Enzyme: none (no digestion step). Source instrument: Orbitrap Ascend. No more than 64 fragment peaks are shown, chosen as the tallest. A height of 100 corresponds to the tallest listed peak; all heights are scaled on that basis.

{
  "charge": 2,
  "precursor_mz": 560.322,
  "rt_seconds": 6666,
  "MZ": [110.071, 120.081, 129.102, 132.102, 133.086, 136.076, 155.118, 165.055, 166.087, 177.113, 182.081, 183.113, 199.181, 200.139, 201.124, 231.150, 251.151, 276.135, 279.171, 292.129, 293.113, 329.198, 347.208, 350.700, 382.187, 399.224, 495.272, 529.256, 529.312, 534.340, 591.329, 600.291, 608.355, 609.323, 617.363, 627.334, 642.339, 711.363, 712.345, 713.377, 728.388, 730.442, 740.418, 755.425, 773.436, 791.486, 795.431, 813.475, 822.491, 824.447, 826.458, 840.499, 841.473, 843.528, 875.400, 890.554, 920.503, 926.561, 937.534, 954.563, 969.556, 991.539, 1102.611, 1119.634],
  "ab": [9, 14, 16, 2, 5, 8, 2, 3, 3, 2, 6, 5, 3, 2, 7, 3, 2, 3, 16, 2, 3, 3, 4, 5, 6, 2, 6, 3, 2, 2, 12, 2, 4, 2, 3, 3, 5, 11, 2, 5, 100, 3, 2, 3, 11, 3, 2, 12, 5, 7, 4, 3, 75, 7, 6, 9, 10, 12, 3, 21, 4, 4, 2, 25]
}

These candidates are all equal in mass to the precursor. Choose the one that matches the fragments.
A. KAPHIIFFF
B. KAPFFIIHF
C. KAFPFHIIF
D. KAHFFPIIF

It's C: KAFPFHIIF. Ion matches (b and y): 5 for A, 7 for B, 12 for C and 8 for D.

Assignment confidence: secure
Peak assignments:
166.087	y1
279.171	y2
529.312	y4
773.436	y6
920.503	y7
991.539	y8
200.139	b2
347.208	b3
591.329	b5
728.388	b6
841.473	b7
954.563	b8
183.113	b2-NH3
329.198	b3-H2O
711.363	b6-NH3
824.447	b7-NH3
937.534	b8-NH3
813.475	a7
926.561	a8
1119.634	parent
251.151	internal HI
382.187	internal PFH
495.272	internal PFHI
529.256	internal FPFH
608.355	internal PFHII
110.071	immonium H
120.081	immonium F